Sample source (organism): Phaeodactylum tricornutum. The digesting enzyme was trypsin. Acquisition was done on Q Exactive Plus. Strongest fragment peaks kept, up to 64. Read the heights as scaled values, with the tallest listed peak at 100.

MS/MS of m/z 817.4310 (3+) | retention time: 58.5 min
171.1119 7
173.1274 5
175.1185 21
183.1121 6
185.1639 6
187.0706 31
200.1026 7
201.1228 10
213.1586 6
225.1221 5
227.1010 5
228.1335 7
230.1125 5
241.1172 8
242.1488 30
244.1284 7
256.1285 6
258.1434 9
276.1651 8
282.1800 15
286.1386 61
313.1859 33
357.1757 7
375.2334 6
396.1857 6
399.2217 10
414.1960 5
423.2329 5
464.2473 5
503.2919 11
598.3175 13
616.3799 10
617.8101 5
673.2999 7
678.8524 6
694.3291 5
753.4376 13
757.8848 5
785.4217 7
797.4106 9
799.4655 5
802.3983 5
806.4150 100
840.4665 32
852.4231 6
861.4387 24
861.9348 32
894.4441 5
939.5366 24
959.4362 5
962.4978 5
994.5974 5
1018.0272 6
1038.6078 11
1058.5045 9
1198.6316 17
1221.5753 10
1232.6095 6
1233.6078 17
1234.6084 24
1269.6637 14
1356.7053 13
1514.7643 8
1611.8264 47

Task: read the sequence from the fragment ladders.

Charge 3+ and m/z 817.4310 put the neutral mass of the precursor at 2449.271 Da.

y series read C-terminus first; origin at water plus a proton (19.018):
y1 175.1185: +156.1007 = R
y2 276.1651: +101.0466 = T
y3 375.2334: +99.0683 = V
y4 503.2919: +128.0585 = Q
y5 616.3799: +113.0880 = L/I
y6 753.4376: +137.0577 = H
y7 840.4665: +87.0289 = S
y8 939.5366: +99.0701 = V
y9 1038.6078: +99.0712 = V
y10 1198.6316: +160.0238 = C(+57.02)
y11 1269.6637: +71.0321 = A
y12 1356.7053: +87.0416 = S
y14 1514.7643: +158.0590 = a gap (could be A + S, or G + T, in either order)
y15 1611.8264: +97.0621 = P
Final y -> MH+: 838.45 = a stretch that the mass alone does not identify

b ladder as read from the N-terminus, with a proton (1.007) as the base:
b(n) 187.0706: +186.0633 = a gap (could be W, or A + D, or E + G, in either order)
b(n) 286.1386: +99.0680 = V
b(n) 399.2217: +113.0831 = L/I
b(n) 598.3175: +199.0958 = a gap (could be A + Q, in either order)

b 598.3175 plus y 1611.8264 differs from the neutral mass plus two protons by 241.14 = a gap (could be L/I + Q, in either order)

What the steps support is <gap 186.0633>VL<gap 199.0958><gap 241.14>P<gap 158.0590>SAC[Carbamidomethyl]VVSHLQVTR; they leave the rest open. L stands for leucine or isoleucine, which have the same mass.

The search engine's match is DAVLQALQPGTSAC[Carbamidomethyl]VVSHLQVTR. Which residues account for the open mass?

Gap 186.0633 -> DA (186.064)
Gap 199.0958 -> QA (199.096)
Gap 241.14 -> LQ (241.143)
Gap 158.0590 -> GT (158.069)
Calculated mass 2449.275 Da; observed 2449.271 Da.

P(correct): 99%
Marked peaks:
ion	m/z
internal AV	171.1119
internal VT-CO	173.1274
y1	175.1185
internal VT-H2O	183.1121
internal VL-CO	185.1639
b2	187.0706
internal QA	200.1026
internal VT	201.1228
internal VL	213.1586
internal QV	228.1335
internal LQ	242.1488
internal PGT	256.1285
a3	258.1434
y2	276.1651
b3	286.1386
internal LQA	313.1859
y3	375.2334
b4	399.2217
internal PGTSA	414.1960
internal VVSH	423.2329
y4	503.2919
b6	598.3175
y5	616.3799
y12^2+	678.8524
y6	753.4376
y14^2+	757.8848
y15-H2O^2+	797.4106
y15^2+	806.4150
y7	840.4665
y16-H2O^2+	861.4387
y16-NH3^2+	861.9348
y8	939.5366
y18^2+	962.4978
y19-NH3^2+	1018.0272
y9	1038.6078
y10	1198.6316
y11	1269.6637
y12	1356.7053
y14	1514.7643
y15	1611.8264